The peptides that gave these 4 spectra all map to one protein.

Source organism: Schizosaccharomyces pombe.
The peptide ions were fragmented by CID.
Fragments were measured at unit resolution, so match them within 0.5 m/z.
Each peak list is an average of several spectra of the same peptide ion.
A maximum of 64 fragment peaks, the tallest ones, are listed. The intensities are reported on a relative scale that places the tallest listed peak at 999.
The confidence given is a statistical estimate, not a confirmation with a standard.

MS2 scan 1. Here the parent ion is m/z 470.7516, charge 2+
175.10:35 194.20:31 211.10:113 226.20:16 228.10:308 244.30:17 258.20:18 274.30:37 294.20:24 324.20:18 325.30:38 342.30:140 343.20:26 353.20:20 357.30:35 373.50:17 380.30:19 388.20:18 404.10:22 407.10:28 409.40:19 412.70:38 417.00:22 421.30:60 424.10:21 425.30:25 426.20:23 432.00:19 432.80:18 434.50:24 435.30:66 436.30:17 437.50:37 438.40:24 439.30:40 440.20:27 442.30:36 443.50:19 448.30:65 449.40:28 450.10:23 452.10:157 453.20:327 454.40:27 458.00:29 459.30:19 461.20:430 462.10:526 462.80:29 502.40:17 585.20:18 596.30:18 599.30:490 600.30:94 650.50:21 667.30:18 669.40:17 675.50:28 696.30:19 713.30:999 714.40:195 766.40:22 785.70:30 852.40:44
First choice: VQNPNNVR
Reliability: almost certain, 99%
Runners-up: none close
Matched peaks: 175.10 (y1) | 274.30 (y2) | 599.30 (y5) | 713.30 (y6) | 228.10 (b2) | 342.30 (b3) | 439.30 (b4) | 766.40 (b7) | 211.10 (b2-NH3) | 462.10 (parent-H2O²⁺) | 600.30 (y5 isotope) | 714.40 (y6 isotope)

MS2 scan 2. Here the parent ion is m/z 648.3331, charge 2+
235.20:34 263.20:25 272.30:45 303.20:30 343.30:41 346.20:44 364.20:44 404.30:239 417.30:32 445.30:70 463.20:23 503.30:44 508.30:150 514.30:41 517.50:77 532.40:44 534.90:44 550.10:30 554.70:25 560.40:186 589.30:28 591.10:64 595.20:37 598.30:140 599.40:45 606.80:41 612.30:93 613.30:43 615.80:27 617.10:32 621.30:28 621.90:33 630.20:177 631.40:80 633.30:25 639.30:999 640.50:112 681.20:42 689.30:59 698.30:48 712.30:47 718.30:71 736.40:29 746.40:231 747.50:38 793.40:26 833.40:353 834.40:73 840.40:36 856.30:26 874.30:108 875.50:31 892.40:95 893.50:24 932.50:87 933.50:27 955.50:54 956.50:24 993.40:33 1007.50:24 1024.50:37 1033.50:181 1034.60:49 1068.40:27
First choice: VYTVSGEGVTQR
Reliability: almost certain, 99%
Runners-up: none close
Matched peaks: 303.20 (y2) | 404.30 (y3) | 503.30 (y4) | 560.40 (y5) | 689.30 (y6) | 746.40 (y7) | 833.40 (y8) | 932.50 (y9) | 1033.50 (y10) | 263.20 (b2) | 364.20 (b3) | 463.20 (b4) | 736.40 (b7) | 793.40 (b8) | 892.40 (b9) | 993.40 (b10) | 508.30 (y10-H2O²⁺) | 346.20 (b3-H2O) | 445.30 (b4-H2O) | 589.30 (b6-H2O) | 718.30 (b7-H2O) | 874.30 (b9-H2O) | 235.20 (a2) | 639.30 (parent-H2O²⁺) | 747.50 (y7 isotope) | 834.40 (y8 isotope) | 893.50 (b9 isotope) | 933.50 (y9 isotope) | 1034.60 (y10 isotope)

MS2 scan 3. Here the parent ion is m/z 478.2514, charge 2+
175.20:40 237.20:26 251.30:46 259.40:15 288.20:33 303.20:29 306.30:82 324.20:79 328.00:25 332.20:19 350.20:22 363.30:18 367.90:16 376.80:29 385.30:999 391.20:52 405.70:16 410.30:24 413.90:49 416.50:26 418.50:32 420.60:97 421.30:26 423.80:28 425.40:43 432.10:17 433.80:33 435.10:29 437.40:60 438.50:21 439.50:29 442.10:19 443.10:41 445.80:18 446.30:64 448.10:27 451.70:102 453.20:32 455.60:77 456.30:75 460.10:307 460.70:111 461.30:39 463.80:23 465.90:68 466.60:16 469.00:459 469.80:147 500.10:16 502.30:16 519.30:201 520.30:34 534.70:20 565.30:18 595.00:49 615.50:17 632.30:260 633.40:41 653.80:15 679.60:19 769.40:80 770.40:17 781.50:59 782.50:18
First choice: SVHLQTDR
Reliability: almost certain, 99%
Runners-up: none close
Matched peaks: 175.20 (y1) | 391.20 (y3) | 519.30 (y4) | 632.30 (y5) | 769.40 (y6) | 385.30 (y6²⁺) | 324.20 (b3) | 437.40 (b4) | 565.30 (b5) | 781.50 (b7) | 306.30 (b3-H2O) | 469.00 (parent-H2O²⁺) | 438.50 (b4 isotope) | 520.30 (y4 isotope) | 633.40 (y5 isotope) | 770.40 (y6 isotope) | 782.50 (b7 isotope)

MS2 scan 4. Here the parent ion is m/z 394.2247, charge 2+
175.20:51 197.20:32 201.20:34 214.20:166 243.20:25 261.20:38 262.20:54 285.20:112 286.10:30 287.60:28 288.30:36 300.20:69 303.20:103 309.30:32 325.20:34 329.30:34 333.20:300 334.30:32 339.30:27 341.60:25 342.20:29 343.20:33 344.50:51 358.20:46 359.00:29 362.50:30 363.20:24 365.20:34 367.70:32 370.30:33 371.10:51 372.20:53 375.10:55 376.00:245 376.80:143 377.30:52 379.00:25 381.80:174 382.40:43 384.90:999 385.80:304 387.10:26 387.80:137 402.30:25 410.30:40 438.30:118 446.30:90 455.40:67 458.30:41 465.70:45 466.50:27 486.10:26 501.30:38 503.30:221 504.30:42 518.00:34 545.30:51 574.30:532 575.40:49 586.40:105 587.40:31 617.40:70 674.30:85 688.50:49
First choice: VNAGLASR
Reliability: almost certain, 99%
Runners-up: none close
Matched peaks: 175.20 (y1) | 262.20 (y2) | 333.20 (y3) | 446.30 (y4) | 503.30 (y5) | 574.30 (y6) | 688.50 (y7) | 214.20 (b2) | 285.20 (b3) | 342.20 (b4) | 455.40 (b5) | 197.20 (b2-NH3) | 325.20 (b4-NH3) | 438.30 (b5-NH3) | 384.90 (parent-H2O²⁺) | 504.30 (y5 isotope) | 575.40 (y6 isotope)

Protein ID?
Ribosome biogenesis protein enp2 homolog (enp2, O74879).

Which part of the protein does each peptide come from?
VQNPNNVR (5-12), VYTVSGEGVTQR (13-24), SVHLQTDR (111-118), VNAGLASR (461-468).

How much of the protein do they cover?
Covered residues: 36/634 (6%).